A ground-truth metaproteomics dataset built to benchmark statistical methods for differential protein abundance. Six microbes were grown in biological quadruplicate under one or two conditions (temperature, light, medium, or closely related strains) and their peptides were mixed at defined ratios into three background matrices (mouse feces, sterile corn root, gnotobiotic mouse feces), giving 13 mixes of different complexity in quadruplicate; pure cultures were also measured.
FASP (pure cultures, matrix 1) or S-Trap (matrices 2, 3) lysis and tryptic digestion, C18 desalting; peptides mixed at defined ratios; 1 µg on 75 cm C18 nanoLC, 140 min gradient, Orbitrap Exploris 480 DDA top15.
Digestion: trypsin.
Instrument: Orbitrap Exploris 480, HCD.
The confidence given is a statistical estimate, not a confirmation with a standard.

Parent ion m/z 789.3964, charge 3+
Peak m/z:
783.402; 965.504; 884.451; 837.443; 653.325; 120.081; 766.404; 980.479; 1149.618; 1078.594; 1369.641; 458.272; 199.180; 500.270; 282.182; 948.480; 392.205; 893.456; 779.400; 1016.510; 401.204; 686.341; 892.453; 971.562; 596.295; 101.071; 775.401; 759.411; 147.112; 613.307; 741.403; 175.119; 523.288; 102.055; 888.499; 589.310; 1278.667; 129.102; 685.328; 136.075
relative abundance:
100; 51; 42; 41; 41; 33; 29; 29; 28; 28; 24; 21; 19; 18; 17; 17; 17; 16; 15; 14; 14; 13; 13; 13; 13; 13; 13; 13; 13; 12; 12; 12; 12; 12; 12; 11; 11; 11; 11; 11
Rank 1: LLQEGHDVTGFDGLTPYYNVK
Posterior probability: 0.90
Alternatives: none close
Precursor error: +3.5 ppm
Bonds covered: 7 of 20
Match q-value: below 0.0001
Order not fixed by the main ion series: L1-V8, T9-G13, Y18-V20
Matched peaks: {"783.40": "y(6)", "884.45": "y(7)", "120.08": "imm(F)", "1369.64": "b(13)", "199.18": "a(2)", "392.21": "y(6)++", "686.34": "y(5)", "892.45": "b(8)", "101.07": "imm(Q)", "147.11": "y(1)", "523.29": "y(4)", "102.06": "imm(E)", "129.10": "y(1)-H2O", "685.33": "b(13)++", "136.08": "imm(Y)"}